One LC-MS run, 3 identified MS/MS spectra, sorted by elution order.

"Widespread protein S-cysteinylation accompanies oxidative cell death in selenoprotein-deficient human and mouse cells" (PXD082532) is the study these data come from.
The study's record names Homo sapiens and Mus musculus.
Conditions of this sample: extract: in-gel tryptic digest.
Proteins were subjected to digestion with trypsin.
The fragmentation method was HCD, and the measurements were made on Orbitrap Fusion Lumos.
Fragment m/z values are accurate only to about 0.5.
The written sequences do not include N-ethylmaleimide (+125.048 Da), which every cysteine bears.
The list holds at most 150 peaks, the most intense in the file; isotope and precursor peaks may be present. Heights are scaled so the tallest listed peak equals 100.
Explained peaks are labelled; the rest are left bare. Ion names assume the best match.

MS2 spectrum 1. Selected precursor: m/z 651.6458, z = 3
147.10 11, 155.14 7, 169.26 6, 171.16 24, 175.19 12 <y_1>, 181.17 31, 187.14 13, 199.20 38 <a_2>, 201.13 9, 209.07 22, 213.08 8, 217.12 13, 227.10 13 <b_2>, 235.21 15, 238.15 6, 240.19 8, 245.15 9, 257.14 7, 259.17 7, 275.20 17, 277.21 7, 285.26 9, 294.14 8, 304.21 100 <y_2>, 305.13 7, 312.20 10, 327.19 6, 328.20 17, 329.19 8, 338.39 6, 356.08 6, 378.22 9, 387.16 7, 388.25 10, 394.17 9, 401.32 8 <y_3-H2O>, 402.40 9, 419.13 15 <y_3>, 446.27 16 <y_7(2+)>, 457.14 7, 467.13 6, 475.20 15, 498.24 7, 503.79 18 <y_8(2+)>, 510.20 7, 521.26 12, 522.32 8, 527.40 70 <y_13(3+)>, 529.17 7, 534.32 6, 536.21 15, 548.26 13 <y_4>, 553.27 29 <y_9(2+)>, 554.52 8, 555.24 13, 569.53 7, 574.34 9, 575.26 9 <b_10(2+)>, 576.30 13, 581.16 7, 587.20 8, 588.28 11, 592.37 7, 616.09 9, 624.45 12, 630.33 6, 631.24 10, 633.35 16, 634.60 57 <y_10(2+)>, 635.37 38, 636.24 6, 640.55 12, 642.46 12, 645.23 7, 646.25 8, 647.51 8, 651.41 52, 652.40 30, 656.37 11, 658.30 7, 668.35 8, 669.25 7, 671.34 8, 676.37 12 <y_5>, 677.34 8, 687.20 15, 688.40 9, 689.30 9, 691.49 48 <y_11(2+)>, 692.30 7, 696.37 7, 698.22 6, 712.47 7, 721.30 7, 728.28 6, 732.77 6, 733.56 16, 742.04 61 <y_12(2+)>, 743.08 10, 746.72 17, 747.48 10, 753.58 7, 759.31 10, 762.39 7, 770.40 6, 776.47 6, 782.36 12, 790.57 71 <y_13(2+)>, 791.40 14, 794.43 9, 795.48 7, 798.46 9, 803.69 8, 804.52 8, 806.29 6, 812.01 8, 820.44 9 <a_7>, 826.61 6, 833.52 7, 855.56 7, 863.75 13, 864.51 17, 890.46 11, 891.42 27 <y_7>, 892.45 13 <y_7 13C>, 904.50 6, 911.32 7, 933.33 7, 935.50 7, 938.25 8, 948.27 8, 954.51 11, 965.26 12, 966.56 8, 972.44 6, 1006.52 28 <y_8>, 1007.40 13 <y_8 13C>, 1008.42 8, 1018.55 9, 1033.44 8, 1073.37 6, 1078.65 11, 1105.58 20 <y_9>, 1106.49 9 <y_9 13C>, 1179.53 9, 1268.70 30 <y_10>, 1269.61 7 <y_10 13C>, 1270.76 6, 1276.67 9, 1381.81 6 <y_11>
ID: EPFPTIYVDSQKEN[+0.9840]ER
Chance of being right: 99%

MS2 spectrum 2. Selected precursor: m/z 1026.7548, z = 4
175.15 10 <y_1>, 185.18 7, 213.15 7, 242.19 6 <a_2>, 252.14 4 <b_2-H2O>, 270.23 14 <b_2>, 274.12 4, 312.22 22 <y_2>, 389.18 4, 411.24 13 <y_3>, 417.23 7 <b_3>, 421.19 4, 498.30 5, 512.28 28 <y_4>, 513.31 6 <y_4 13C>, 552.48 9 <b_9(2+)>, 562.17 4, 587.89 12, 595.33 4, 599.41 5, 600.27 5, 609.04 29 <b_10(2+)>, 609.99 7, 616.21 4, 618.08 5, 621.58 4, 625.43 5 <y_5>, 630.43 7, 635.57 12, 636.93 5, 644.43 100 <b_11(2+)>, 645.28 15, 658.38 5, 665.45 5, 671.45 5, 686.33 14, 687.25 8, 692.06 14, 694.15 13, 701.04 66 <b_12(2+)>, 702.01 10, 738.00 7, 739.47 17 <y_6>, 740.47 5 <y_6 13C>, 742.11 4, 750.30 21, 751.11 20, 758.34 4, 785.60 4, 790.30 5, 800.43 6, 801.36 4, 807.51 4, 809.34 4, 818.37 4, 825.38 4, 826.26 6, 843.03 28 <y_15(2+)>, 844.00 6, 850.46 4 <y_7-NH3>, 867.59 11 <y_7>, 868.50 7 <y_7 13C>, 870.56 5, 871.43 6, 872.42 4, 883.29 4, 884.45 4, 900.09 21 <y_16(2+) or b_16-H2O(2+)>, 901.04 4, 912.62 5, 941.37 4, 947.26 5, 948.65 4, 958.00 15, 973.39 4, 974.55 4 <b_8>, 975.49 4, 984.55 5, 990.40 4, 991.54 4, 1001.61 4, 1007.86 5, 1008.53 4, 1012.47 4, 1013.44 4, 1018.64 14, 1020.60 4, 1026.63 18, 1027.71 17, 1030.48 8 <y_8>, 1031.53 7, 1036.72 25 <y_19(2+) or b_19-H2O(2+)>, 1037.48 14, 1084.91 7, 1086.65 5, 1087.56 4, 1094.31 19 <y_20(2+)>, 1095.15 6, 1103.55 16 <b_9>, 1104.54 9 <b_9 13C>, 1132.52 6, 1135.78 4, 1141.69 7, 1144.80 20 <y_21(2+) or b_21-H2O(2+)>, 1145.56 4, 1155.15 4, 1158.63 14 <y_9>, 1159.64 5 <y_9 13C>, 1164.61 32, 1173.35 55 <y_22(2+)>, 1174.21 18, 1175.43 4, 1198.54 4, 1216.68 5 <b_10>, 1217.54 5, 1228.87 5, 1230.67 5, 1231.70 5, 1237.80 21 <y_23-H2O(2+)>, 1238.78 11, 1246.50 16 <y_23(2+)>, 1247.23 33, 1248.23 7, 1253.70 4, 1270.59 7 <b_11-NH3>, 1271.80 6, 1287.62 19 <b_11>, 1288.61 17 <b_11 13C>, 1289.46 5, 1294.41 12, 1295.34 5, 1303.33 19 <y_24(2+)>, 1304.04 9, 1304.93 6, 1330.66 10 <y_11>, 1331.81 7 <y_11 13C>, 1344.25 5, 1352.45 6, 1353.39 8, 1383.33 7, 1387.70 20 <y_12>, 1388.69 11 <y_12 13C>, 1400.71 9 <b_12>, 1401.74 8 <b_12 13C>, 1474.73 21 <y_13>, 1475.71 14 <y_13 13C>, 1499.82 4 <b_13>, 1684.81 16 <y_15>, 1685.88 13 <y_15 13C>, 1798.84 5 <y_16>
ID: [+42.0106]-QVFAENKDEIALVLFGTDGTDNPLSGGDQYQNITVHR
Chance of being right: 85%
Other contenders: other, 15%

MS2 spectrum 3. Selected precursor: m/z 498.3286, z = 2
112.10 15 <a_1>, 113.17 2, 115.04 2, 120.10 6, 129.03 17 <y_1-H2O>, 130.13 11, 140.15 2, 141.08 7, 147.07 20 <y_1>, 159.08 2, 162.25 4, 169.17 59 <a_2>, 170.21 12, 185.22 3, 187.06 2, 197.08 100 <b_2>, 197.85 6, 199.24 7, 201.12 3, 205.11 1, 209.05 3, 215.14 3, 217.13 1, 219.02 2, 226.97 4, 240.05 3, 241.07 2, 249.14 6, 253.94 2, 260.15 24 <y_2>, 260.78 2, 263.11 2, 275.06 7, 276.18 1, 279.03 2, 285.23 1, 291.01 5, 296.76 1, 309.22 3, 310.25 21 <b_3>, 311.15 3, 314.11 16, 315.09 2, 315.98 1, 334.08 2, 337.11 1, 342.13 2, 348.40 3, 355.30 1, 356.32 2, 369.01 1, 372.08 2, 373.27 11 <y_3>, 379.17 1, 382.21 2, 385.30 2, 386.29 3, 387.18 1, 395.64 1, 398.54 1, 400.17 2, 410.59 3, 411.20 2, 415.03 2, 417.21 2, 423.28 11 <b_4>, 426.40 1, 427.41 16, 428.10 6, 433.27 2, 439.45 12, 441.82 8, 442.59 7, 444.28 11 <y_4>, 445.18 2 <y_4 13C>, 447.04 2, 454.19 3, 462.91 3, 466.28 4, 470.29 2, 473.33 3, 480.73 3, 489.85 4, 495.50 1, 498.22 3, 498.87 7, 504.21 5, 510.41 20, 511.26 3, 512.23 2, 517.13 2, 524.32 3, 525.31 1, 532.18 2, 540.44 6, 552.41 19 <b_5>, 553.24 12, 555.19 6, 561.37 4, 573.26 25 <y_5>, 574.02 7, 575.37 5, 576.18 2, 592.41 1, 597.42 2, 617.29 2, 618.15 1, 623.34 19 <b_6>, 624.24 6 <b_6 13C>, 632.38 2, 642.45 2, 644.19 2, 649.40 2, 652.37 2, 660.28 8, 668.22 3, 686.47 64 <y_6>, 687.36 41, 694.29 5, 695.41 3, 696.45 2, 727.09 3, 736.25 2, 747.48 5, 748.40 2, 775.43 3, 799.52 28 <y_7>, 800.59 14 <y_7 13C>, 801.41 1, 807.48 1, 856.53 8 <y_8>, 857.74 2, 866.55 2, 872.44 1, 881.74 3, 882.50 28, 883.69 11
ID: [+26.0157]-LGLLEALLK
Chance of being right: 85%
Other contenders: other, 15%